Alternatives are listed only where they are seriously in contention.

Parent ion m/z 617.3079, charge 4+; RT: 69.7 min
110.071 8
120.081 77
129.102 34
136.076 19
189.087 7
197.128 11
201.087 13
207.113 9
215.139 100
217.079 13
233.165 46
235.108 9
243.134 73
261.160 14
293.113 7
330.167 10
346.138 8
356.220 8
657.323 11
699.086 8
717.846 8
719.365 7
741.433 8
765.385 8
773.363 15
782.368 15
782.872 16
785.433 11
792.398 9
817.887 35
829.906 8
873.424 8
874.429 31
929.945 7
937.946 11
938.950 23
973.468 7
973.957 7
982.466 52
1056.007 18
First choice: LELFSELAEDKENYKKFYEA
ID confidence: 0.99
Modified residues: none
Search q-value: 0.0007
Source protein: Heat shock protein HSP 90-beta (HSP90AB1, P08238)
Species: Homo sapiens
Order taken from the database: L1-E2, D10-K15, K16-A20
Labelled peaks: 657.323: y5, 717.846: y11++, 782.368: y12++, 817.887: y13++, 874.429: y14++, 938.950: y15++, 982.466: y16++, 1056.007: y17++, 243.134: b2, 356.220: b3, 719.365: b6, 201.087: y2-H2O, 773.363: y12-H2O++, 929.945: y15-H2O++, 973.468: y16-H2O++, 973.957: y16-NH3++, 215.139: a2, 207.113: int(FS-CO), 233.165: int(LF-CO), 235.108: int(FS), 261.160: int(LF), 293.113: int(YE), 330.167: int(SEL), 120.081: Imm-F, 136.076: Imm-Y, 782.872: y12++ 13C

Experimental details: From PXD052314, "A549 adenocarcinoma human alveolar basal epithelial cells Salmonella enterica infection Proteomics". Species listed for the study: Escherichia coli and Homo sapiens. Sample conditions: strain: A549; material: cells. The peptides were analyzed without enzymatic digestion. Instrument = Orbitrap Exploris 480; fragmentation = HCD.